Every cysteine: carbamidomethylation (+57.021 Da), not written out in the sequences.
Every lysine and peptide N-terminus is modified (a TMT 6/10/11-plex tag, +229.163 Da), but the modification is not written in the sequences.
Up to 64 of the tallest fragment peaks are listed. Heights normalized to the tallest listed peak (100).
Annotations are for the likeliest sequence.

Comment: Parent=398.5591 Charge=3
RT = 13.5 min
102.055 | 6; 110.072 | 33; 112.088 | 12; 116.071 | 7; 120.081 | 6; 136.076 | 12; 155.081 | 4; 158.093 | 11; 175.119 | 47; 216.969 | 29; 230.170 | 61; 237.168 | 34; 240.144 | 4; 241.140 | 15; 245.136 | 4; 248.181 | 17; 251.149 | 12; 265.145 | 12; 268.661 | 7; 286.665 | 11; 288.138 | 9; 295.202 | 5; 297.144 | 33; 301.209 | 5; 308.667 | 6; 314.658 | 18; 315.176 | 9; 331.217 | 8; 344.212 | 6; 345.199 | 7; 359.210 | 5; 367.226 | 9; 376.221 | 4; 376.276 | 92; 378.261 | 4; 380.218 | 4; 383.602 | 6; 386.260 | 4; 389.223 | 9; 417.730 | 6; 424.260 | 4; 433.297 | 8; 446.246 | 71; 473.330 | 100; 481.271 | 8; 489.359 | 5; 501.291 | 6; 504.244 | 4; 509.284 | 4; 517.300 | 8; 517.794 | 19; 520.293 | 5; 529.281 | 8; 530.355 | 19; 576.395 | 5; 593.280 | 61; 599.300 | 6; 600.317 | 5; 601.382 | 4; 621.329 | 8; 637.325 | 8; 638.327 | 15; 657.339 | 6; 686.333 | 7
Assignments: y(1) +K 376.276 | y(2) +P 473.330 | y(2)²⁺ 237.168 | y(3) +G 530.355 | y(4) +A 601.382 | b(1) +T 331.217 | b(2) +D 446.246 | b(3) +M[+15.9949] 593.280 | b(3)-CH4SO 529.281 | b(4)-CH4SO 600.317 | b(5)-CH4SO 657.339 | intact tag 230.170
Matches:
- TDM[+15.9949]AGPK	99%
Modified residues: oxidation on M3; Formula: C45[13C]8H90N10[15N]2O16S; Error: +2.3 ppm; Intensity explained: 47%; Bond coverage: 6 of 6; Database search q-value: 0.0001

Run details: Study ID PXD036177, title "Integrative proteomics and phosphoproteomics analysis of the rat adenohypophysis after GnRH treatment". The sample was sourced from Rattus norvegicus. Recorded for this sample: material: adenohypophysis; multiplexed conditions: negative control and GnRH (gonadorelin) treated. Proteolysis was carried out with trypsin. Spectra were acquired by HCD fragmentation; the instrument was Q Exactive HF.